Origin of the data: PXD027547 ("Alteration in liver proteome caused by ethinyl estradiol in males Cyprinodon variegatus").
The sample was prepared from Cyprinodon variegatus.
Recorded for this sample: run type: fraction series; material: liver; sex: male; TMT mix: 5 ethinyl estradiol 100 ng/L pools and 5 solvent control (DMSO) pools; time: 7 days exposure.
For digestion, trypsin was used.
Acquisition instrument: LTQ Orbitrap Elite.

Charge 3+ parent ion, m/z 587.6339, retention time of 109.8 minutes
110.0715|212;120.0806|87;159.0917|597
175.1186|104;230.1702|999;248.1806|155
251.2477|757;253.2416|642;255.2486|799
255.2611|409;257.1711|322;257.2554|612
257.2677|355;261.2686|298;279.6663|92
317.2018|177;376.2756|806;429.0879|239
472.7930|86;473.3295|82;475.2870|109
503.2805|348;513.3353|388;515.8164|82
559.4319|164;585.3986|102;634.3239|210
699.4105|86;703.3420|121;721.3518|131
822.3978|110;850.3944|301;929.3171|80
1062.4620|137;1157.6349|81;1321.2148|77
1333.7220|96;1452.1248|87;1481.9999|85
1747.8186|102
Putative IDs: {"[TMT6plex]-SWMSEPDWHK[TMT6plex]": "99%"}
PTMs: a TMT 6/10/11-plex tag on the N-terminus and a TMT 6/10/11-plex tag on K10
Molecular formula: C75[13C]8H119N17[15N]2O21S
Precursor mass error: +2.3 ppm
Explained intensity: 47%
Backbone bonds with an ion: 8 of 9
Source protein: phosphoenolpyruvate carboxykinase (GTP) (A0A3Q2FEZ2)
Species: Cyprinodon variegatus
Precursor neutral mass: 1759.880 Da
Ion assignments: 376.28 (y1) | 513.34 (y2) | 257.17 (y2++) | 699.41 (y3) | 317.20 (b1) | 503.28 (b2) | 634.32 (b3) | 721.35 (b4) | 850.39 (b5) | 1062.46 (b7) | 703.34 (b4-H2O) | 475.29 (a2) | 822.40 (a5) | 110.07 (immonium H) | 159.09 (immonium W) | 230.17 (whole tag)